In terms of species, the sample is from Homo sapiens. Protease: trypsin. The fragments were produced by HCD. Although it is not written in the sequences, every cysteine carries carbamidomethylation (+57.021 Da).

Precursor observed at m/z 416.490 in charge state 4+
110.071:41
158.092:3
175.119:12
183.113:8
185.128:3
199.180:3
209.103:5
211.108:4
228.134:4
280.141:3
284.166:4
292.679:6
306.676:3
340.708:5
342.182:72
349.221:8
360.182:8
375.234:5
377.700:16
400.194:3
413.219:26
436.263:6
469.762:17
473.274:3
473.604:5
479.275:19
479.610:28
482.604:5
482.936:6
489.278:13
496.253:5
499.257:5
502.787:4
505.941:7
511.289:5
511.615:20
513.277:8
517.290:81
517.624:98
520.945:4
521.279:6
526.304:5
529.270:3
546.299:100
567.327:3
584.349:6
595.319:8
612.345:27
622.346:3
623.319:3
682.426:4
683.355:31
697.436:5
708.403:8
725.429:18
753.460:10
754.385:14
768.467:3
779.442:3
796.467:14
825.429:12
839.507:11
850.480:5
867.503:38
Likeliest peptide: (+42.01)-EGKRVLIAAHGNSLR, probability 99%
Modified residues: acetylation on the N-terminus; Chemical formula: C71H123N25O21; Calculated mass: 1661.9325 Da; Intensity explained: 50%; Species: Homo sapiens
Labelled peaks:
110.071:41 = H immonium
158.092:3 = y1-17
175.119:12 = y1
183.113:8 = none
185.128:3 = int IA
199.180:3 = none
209.103:5 = int AH
211.108:4 = none
228.134:4 = none
280.141:3 = int AAH
284.166:4 = none
292.679:6 = none
306.676:3 = b5(2+)
340.708:5 = none
342.182:72 = y6(2+)
349.221:8 = none
360.182:8 = none
375.234:5 = y3
377.700:16 = y7(2+)
400.194:3 = none
413.219:26 = y8(2+)
436.263:6 = y12(3+)
469.762:17 = y9(2+)
473.274:3 = none
473.604:5 = none
479.275:19 = none
479.610:28 = none
482.604:5 = none
482.936:6 = none
489.278:13 = y4
496.253:5 = b4-17
499.257:5 = none
502.787:4 = none
505.941:7 = none
511.289:5 = none
511.615:20 = none
513.277:8 = b4
517.290:81 = none
517.624:98 = none
520.945:4 = none
521.279:6 = none
526.304:5 = y10(2+)
529.270:3 = y5-17
546.299:100 = y5
567.327:3 = y11-17(2+)
584.349:6 = a5
595.319:8 = b5-17
612.345:27 = b5
622.346:3 = none
623.319:3 = none
682.426:4 = none
683.355:31 = y6
697.436:5 = a6
708.403:8 = b6-17
725.429:18 = b6
753.460:10 = none
754.385:14 = none
768.467:3 = none
779.442:3 = none
796.467:14 = none
825.429:12 = y8
839.507:11 = none
850.480:5 = none
867.503:38 = none